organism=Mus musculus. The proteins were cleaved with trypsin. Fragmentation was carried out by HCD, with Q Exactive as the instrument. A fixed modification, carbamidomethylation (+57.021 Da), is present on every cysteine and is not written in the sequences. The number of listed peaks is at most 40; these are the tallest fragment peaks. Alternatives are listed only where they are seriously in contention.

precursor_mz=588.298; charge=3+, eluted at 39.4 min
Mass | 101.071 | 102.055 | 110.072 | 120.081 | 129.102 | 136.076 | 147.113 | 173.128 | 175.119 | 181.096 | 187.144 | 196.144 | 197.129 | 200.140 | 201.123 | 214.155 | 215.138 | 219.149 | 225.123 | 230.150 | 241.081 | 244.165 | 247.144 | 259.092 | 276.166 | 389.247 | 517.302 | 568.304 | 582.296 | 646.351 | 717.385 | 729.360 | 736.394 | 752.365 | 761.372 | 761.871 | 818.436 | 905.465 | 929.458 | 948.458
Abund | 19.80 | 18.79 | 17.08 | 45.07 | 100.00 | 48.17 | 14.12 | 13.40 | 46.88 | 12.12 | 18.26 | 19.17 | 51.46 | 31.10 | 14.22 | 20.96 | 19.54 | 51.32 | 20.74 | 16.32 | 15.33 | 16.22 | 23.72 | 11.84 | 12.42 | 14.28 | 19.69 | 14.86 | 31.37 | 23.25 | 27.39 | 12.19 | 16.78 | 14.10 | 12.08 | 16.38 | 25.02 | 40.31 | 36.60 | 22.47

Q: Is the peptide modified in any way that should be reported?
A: No, nothing to report.

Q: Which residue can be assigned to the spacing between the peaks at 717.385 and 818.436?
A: The spacing of 101.051 matches threonine (T), whose residue mass is 101.048.

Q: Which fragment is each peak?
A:
* 175.119 = y1 +R
* 276.166 = y2 +T
* 389.247 = y3 +L
* 517.302 = y4 +Q
* 646.351 = y5 +E
* 717.385 = y6 +A
* 818.436 = y7 +T
* 905.465 = y8 +S
* 761.372 = y13++
* 752.365 = y13-H2O++
* 225.123 = b2-NH3
* 101.071 = a1
* 214.155 = a2
* 582.296 = prec-H2O+++
* 102.055 = imm. E
* 761.871 = y13++ isotope

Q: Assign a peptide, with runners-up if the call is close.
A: QLEEETKSTAEQLTR
Probability correct: 99%

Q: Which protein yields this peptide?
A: Hyaluronan mediated motility receptor (Hmmr, Q00547), residues 401 to 415.

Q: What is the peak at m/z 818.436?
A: The m/z 818.436 peak is y7, meaning the last 7 residues (TAEQLTR), charge 1+.

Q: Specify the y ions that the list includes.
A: y1, y2, y3, y4, y5, y6, y7, y8 and y13.

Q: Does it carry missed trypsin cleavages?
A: 1, on the C-terminal side of K7.